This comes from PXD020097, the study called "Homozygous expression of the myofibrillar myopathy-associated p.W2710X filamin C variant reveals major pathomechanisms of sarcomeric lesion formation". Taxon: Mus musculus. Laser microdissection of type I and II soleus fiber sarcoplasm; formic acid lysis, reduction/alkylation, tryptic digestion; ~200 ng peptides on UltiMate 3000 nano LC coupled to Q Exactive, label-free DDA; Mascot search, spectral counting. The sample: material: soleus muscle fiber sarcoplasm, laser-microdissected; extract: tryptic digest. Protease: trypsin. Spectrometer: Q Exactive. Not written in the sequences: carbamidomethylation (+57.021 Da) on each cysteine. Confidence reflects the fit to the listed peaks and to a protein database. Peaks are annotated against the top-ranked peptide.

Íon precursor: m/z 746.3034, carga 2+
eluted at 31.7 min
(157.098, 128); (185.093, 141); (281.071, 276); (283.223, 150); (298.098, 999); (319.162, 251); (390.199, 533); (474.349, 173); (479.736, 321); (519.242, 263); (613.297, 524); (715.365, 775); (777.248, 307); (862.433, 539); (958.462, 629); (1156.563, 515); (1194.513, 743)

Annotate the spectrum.
- y3 +GDK, 319.162
- y4 +A, 390.199
- y5 +E, 519.242
- y7 +PV, 715.365
- y8 +F, 862.433
- y11 +GCD, 1194.513
- b2 +CH, 298.098
- b6, 777.248

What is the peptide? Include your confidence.
* CHGCDFPVEAGDK | 0.99